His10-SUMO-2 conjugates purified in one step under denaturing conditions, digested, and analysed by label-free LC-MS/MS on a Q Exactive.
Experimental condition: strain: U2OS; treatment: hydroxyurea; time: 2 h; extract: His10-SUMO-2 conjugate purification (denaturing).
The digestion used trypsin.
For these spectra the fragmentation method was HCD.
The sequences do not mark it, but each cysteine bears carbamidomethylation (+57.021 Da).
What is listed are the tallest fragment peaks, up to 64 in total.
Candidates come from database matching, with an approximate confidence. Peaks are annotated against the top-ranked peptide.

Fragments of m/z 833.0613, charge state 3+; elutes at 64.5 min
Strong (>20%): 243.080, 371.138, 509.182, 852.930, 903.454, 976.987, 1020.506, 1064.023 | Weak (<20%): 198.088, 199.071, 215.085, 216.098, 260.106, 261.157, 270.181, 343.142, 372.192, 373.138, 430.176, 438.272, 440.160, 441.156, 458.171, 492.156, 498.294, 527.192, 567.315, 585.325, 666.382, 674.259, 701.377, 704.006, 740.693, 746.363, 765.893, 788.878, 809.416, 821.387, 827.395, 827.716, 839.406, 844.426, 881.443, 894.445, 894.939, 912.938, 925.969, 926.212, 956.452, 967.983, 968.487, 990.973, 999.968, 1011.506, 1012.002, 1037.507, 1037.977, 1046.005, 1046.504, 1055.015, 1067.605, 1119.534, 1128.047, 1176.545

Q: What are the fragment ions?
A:
198.088,int QS-H2O
215.085,a2
216.098,int QS
243.080,b2
260.106,int MQ
261.157,y2
343.142,a3
371.138,b3
372.192,y3-H2O
430.176,a4
440.160,b4-H2O
458.171,b4
527.192,b5-H2O
674.259,b6-H2O
701.377,y11 2+
765.893,y12 2+
809.416,y13 2+
852.930,y14 2+
894.445,y15-H2O 2+
894.939,y15-NH3 2+
903.454,y15 2+
967.983,y16-H2O 2+
968.487,y16-H2O 2+ isotope
976.987,y16 2+
1011.506,y17-H2O 2+
1012.002,y17-H2O 2+ isotope
1020.506,y17 2+
1055.015,y18-H2O 2+
1064.023,y18 2+
1119.534,y19-NH3 2+
1128.047,y19 2+

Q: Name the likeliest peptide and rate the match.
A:
1. (-17.03)-QMQSSFTSSEQELERLRSENK [high]

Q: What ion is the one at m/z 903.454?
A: Ion: y15 2+. m/z: 903.454. Corresponds to the last 15 residues (TSSEQELERLRSENK), charge 2+.